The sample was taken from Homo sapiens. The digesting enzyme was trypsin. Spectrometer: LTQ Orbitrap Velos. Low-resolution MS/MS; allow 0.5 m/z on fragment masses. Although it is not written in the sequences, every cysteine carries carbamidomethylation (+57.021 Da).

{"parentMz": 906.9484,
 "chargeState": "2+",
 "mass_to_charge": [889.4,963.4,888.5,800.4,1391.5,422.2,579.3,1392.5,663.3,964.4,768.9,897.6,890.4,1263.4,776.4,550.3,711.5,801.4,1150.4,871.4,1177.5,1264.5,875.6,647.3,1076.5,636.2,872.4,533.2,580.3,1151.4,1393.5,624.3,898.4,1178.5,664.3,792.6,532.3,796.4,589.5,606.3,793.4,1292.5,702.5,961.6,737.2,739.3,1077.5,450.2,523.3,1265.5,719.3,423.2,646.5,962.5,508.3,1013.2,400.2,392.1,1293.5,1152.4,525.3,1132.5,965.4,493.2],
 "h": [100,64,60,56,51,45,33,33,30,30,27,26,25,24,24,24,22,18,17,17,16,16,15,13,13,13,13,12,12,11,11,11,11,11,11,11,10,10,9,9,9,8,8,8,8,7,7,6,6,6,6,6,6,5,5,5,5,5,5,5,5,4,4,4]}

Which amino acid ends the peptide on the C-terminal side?
Arginine (R).

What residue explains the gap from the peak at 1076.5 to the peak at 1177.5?
The residue mass of threonine (T) is 101.0, which matches the gap of 101.0.

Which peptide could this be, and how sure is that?
YLDEDTIYHLQPSGR[Label:13C(6)] (high, 99%)

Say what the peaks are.
y8+: 963.4
y7+: 800.4
b11+: 1391.5
y4+: 422.2
b11+ 13C: 1392.5
y6+: 663.3
y8+ 13C: 964.4
y13++: 768.9
b10+: 1263.4
y5+: 550.3
y12++: 711.5
y7+ 13C: 801.4
b9+: 1150.4
y10+: 1177.5
b10+ 13C: 1264.5
y9+: 1076.5
b5+: 636.2
y5-NH3+: 533.2
b9+ 13C: 1151.4
y10+ 13C: 1178.5
y6+ 13C: 664.3
y5-H2O+: 532.3
y10++: 589.5
y11+: 1292.5
y12-H2O++: 702.5
b6+: 737.2
y9+ 13C: 1077.5
b6-H2O+: 719.3
y4+ 13C: 423.2
b8+: 1013.2
b3+: 392.1
y11+ 13C: 1293.5
b9-H2O+: 1132.5
a4+: 493.2